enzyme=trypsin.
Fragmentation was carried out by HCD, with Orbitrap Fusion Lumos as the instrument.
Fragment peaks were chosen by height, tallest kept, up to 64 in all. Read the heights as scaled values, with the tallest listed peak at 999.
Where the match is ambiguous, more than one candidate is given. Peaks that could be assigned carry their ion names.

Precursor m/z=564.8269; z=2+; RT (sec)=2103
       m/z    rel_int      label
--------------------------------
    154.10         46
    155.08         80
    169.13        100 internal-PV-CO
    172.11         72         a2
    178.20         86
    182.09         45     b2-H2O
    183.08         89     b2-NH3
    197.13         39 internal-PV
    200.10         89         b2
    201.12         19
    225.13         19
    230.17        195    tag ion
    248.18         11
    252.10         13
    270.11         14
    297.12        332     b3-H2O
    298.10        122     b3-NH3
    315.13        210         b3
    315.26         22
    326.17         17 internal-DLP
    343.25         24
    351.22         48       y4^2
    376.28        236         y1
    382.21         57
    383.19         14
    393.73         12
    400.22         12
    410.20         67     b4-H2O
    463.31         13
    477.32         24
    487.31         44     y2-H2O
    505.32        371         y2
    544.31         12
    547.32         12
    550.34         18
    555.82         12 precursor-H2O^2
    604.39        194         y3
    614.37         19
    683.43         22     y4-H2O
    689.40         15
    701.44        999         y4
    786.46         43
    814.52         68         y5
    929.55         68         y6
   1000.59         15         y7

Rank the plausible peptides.
- QADLPVEK(tmt) (0.99)

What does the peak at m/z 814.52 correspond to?
m/z 814.52 represents y5, namely the last 5 residues (LPVEK), charge 1+.

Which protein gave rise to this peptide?
Intracellular hyaluronan-binding protein 4 (Habp4, Q9JKS5), residues 158 to 165.